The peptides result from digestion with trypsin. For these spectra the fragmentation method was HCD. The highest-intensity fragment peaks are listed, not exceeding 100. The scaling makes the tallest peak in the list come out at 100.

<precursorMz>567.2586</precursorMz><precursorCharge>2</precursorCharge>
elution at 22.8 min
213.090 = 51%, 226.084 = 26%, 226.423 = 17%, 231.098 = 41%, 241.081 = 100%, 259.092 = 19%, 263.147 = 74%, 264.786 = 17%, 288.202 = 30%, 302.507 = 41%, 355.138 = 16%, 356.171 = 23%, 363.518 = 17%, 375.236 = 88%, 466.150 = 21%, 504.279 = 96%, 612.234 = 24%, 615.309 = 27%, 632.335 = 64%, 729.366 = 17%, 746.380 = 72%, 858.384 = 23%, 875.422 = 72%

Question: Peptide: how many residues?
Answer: It contains 9 residues.

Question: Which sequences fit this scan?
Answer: EEENQESLR, firm, 99%

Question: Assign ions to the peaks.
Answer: a2 231.098; b2-H2O 241.081; b2 259.092; y2 288.202; y3 375.236; y4 504.279; y5-NH3 615.309; y5 632.335; y6 746.380; y7 875.422

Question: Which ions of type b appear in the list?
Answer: b2.

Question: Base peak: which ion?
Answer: The peak at m/z 241.081 comes from b2-H2O, that is, the first 2 residues (EE), charge 1+ after loss of water.